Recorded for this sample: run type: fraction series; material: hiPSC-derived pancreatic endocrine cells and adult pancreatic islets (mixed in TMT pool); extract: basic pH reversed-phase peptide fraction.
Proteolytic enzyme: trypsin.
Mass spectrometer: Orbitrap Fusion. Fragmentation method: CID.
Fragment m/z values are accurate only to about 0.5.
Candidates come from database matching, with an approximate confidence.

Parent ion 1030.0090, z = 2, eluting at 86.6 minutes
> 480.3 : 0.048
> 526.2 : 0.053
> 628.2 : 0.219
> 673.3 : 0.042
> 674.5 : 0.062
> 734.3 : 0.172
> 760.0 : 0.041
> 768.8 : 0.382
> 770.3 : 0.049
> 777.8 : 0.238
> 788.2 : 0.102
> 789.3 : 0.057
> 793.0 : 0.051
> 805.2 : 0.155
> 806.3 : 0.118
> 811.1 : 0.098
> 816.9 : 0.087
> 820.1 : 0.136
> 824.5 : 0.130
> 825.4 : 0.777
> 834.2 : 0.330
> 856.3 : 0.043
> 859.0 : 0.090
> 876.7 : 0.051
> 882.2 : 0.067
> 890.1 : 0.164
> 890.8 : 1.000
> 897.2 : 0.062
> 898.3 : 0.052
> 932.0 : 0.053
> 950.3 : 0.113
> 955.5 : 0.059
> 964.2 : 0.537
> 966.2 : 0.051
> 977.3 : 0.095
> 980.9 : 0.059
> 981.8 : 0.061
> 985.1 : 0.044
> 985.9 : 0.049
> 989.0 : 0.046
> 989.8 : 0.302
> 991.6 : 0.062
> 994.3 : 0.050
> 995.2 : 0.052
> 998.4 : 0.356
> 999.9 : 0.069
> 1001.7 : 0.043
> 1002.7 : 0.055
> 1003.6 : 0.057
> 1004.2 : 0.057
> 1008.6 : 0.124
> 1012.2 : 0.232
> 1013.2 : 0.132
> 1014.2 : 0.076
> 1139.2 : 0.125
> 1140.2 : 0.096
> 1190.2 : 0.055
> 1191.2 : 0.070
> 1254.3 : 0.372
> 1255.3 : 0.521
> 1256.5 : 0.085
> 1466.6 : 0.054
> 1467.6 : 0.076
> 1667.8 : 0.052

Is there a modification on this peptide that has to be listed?
Yes, modified as follows: a TMT 6/10/11-plex tag on the N-terminus and oxidation on M5.

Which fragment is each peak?
805.2	y7
480.3	b2
897.2	b6
1139.2	b8
1254.3	b9
1466.6	b11
834.2	b13^2
890.8	b14^2
964.2	b15^2
788.2	y7-17
994.3	b7-17
789.3	y7-17 M+1
1140.2	b8 M+1

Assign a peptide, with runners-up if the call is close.
(tmt)-HIAQM(ox)ANQDPDSILFN
Estimated probability: 99%

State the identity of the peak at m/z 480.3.
m/z 480.3 is identified as b2, representing the first 2 residues (HI), charge 1+.

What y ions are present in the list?
y7.

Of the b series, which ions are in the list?
b2, b6, b8, b9, b11, b13, b14 and b15.

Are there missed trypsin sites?
Zero.